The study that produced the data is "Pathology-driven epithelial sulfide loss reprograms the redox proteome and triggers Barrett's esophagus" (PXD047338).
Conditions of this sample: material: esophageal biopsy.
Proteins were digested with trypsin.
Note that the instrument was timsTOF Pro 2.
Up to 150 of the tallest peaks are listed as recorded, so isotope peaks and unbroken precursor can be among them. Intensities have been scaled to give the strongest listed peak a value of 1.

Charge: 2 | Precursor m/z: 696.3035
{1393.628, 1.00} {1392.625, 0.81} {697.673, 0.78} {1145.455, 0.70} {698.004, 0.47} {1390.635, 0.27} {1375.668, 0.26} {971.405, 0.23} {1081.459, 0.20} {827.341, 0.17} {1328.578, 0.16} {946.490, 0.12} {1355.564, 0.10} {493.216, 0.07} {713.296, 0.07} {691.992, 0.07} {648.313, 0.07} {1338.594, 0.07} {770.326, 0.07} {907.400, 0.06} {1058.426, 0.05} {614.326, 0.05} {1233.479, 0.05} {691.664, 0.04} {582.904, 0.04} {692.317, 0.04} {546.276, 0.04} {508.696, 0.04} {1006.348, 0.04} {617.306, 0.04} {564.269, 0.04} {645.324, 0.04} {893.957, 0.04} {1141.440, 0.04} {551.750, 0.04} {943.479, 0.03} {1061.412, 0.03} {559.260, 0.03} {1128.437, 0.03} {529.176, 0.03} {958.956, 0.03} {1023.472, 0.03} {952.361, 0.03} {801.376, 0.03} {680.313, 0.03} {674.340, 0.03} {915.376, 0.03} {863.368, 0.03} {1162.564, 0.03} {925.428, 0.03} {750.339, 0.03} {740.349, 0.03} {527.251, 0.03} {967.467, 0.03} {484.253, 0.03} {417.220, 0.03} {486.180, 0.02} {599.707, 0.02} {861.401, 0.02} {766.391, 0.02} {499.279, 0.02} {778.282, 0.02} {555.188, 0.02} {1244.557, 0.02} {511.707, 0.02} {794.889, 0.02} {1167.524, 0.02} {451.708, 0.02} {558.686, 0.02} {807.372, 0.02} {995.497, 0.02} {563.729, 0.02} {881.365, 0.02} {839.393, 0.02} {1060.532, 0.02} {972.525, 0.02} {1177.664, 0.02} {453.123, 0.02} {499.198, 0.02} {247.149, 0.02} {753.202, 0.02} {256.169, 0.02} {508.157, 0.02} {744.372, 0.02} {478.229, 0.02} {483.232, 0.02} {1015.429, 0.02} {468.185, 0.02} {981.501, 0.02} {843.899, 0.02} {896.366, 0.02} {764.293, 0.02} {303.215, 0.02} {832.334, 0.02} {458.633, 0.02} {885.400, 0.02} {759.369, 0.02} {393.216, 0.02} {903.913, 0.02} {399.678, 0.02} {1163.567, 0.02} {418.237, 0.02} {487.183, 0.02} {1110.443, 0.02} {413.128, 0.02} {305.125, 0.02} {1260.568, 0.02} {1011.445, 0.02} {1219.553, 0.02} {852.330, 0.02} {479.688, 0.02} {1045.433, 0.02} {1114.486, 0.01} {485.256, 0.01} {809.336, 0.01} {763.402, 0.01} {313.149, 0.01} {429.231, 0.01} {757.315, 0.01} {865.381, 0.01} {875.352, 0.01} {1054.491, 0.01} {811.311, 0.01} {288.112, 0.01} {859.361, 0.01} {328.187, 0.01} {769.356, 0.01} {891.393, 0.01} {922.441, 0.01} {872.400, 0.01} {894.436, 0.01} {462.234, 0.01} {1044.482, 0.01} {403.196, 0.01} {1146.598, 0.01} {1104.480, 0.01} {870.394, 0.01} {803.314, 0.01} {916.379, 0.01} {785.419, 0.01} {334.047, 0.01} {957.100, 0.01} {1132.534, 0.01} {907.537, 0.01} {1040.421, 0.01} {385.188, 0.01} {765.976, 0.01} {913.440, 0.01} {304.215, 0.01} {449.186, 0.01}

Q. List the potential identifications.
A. FVSSGSGGGYGGGM(ox)R
Match confidence: 99%

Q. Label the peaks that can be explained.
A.
247.15,b2
305.13,y2-NH3
403.20,b4-H2O
449.19,y10-NH3++
478.23,b5
493.22,y5
713.30,y7
770.33,y8
827.34,y9
881.37,b10-H2O
896.37,y10-H2O
907.40,y11-CH4SO
971.41,y11
1040.42,y12-H2O
1058.43,y12
1081.46,y13-CH4SO
1128.44,y13-NH3
1145.46,y13
1244.56,y14

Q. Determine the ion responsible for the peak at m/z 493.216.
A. m/z 493.216 is assigned as y5, that is, the last 5 residues (GGGMR), charge 1+.

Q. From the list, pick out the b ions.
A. b2 and b5.

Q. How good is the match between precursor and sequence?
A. Theoretical m/z 696.3041; mass error -0.8 ppm.

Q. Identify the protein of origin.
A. Keratin, type I cytoskeletal 15 (KRT15, P19012), residues 51 to 65.